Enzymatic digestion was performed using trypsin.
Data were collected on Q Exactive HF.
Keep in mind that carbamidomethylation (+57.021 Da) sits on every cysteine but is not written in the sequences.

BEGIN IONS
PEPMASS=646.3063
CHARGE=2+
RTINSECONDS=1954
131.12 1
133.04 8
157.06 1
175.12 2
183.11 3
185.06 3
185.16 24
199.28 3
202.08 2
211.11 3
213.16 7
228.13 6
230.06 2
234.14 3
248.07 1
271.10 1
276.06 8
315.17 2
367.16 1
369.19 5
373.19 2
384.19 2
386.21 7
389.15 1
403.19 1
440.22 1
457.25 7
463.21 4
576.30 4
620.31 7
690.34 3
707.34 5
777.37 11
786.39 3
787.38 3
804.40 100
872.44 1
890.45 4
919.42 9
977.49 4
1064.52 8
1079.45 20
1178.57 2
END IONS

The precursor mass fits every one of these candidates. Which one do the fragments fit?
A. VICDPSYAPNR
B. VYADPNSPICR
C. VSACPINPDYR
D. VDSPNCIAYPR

It is A, VICDPSYAPNR.

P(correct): 99%
Fragment matches:
  175.12 y1
  386.21 y3
  457.25 y4
  620.31 y5
  707.34 y6
  804.40 y7
  919.42 y8
  1079.45 y9
  213.16 b2
  373.19 b3
  369.19 y3-NH3
  440.22 y4-NH3
  786.39 y7-H2O
  787.38 y7-NH3
  185.16 a2
  248.07 internal CD-CO
  276.06 internal CD
  389.15 internal ICD
  133.04 C(cam) immonium
Apparently also in the isolation window: INSSLSNLNDSK, charge 2, m/z 646.33; its peaks: b2 228.13, y2 234.14, b3 315.17, y4 463.21, y5 576.30, y6 690.34, y7 777.37, y8 890.45, y9 977.49, y10 1064.52, y11 1178.57